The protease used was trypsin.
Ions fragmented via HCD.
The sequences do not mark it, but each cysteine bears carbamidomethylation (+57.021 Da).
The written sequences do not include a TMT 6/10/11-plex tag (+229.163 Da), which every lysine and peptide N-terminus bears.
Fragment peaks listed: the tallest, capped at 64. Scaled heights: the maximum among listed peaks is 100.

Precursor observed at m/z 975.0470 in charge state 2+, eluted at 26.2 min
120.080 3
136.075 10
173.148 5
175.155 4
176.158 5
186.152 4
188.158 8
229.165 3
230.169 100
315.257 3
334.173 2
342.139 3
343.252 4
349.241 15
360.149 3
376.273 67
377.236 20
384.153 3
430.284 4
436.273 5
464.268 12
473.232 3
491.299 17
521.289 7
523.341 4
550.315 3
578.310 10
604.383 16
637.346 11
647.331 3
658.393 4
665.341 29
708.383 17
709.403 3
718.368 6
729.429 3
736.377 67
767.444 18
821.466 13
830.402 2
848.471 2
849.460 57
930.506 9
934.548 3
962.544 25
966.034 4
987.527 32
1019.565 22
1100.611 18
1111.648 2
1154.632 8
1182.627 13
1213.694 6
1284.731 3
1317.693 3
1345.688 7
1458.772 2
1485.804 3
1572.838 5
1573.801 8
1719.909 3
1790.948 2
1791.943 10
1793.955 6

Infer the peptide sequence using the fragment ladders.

The precursor m/z of 975.0470 at charge 2+ translates to a neutral mass of 1948.079 Da.

For the y series, read from the C-terminus and start from water plus a proton (19.018):
y1 376.273: +357.255 = K(+229.16)
y2 491.299: +115.026 = D
y3 604.383: +113.084 = L/I
y4 767.444: +163.061 = Y
y5 930.506: +163.062 = Y
y6 987.527: +57.021 = G
y7 1100.611: +113.084 = L/I
y8 1213.694: +113.083 = L/I
y9 1284.731: +71.037 = A
y(n) 1485.804: +201.073 = a gap (could be N + S, in either order)
y(n) 1572.838: +87.034 = S
Difference between MH+ and the last y ion: 376.25 = F with the terminal +229.16

With a proton (1.007) as the starting point, the b ladder from the N-terminus reads:
b1 377.236: +376.229 = F with the terminal +229.16
b2 464.268: +87.032 = S
b3 521.289: +57.021 = G
b4 578.310: +57.021 = G
b5 665.341: +87.031 = S
b6 736.377: +71.036 = A
b7 849.460: +113.083 = L/I
b8 962.544: +113.084 = L/I
b9 1019.565: +57.021 = G
b10 1182.627: +163.062 = Y
b11 1345.688: +163.061 = Y
b12 1458.772: +113.084 = L/I
b13 1573.801: +115.029 = D
Subtracting water and the last b ion from MH+: 357.28 = K(+229.16)

FSGGSAIIGYYLDK is the matched peptide, and its calculated mass is 1948.071 Da. Caveat: nothing in these steps tells L from I.

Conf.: 0.90
Fragment annotation: [(376.273, "y1 +K"), (491.299, "y2 +D"), (604.383, "y3 +L"), (767.444, "y4 +Y"), (930.506, "y5 +Y"), (987.527, "y6 +G"), (1100.611, "y7 +I"), (1213.694, "y8 +I"), (1284.731, "y9 +A"), (1485.804, "y12 +GGS"), (1572.838, "y13 +S"), (377.236, "b1 +F"), (464.268, "b2 +S"), (521.289, "b3 +G"), (578.310, "b4 +G"), (665.341, "b5 +S"), (736.377, "b6 +A"), (849.460, "b7 +I"), (962.544, "b8 +I"), (1019.565, "b9 +G"), (1182.627, "b10 +Y"), (1345.688, "b11 +Y"), (1458.772, "b12 +L"), (1573.801, "b13 +D"), (647.331, "b5-H2O"), (718.368, "b6-H2O"), (349.241, "a1"), (436.273, "a2"), (550.315, "a4"), (637.346, "a5"), (708.383, "a6"), (821.466, "a7"), (934.548, "a8"), (1154.632, "a10"), (1317.693, "a11"), (966.034, "prec-H2O 2+"), (334.173, "internal IGY"), (384.153, "internal GYY"), (120.080, "imm. F"), (136.075, "imm. Y"), (230.169, "cleaved tag")]